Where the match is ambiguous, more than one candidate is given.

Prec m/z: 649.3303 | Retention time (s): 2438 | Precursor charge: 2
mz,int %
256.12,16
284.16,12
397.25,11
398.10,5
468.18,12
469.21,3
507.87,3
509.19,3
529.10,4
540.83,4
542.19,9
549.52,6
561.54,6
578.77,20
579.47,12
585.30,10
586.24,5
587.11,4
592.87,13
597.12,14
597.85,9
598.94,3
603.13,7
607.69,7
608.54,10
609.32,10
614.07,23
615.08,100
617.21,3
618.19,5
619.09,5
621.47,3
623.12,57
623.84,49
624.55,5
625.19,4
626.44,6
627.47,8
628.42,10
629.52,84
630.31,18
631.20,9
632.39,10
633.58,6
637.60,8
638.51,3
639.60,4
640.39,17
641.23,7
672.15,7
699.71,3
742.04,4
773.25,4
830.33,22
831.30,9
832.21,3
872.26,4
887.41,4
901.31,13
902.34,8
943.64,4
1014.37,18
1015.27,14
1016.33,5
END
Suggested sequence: (cam)-LIIAGTSC(cam)YSR, probability 0.60
Explained peaks: 585.30 = y4, 672.15 = y5 +S, 773.25 = y6 +T, 830.33 = y7 +G, 901.31 = y8 +A, 1014.37 = y9 +I, 284.16 = b2 +(cam)-LI, 397.25 = b3 +I, 468.18 = b4 +A, 626.44 = b6 +GT, 256.12 = a2, 640.39 = p-H2O²⁺, 469.21 = b4 M+1, 831.30 = y7 M+1, 902.34 = y8 M+1, 1015.27 = y9 M+1

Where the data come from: Sample conditions: material: liver. Digest: trypsin. These are CID spectra. Fragment m/z values are accurate only to about 0.5.